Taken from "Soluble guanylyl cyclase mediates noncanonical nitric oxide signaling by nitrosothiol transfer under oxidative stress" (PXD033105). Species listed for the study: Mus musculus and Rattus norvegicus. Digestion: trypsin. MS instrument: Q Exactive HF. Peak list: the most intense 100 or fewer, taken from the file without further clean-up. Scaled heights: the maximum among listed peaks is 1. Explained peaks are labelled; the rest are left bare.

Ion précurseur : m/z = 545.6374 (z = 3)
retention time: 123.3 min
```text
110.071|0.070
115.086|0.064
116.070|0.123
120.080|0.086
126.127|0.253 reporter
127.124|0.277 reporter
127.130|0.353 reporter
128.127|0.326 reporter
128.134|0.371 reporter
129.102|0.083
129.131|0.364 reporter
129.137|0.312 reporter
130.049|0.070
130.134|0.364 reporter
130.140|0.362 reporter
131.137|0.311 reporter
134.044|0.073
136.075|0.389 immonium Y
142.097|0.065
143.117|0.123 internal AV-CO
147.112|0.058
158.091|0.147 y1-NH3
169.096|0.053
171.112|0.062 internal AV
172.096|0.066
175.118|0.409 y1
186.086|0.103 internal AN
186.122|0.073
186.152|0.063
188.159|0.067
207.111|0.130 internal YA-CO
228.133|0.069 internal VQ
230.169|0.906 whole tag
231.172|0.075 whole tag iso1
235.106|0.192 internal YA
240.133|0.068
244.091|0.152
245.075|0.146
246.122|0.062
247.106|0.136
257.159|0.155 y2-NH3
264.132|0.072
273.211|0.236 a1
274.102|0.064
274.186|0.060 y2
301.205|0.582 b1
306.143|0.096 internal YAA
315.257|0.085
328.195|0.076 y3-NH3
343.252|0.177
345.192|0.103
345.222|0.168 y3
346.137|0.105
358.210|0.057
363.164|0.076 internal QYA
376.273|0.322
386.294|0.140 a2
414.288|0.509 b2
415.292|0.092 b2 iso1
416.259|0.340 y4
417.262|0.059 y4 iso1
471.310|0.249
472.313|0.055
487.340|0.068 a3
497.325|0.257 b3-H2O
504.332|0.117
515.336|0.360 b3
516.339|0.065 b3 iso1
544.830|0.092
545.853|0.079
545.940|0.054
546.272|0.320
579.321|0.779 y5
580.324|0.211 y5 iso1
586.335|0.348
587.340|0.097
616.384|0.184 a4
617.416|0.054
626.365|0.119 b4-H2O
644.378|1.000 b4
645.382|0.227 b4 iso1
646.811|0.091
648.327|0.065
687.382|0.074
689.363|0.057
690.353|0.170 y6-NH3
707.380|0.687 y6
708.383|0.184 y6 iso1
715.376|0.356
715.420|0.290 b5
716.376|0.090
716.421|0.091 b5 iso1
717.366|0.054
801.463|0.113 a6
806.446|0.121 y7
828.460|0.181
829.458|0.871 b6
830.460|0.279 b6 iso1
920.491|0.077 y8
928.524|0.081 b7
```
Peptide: (tmt)-ALTEANVQYAAVR [99%]
Share of listed intensity explained: 75%
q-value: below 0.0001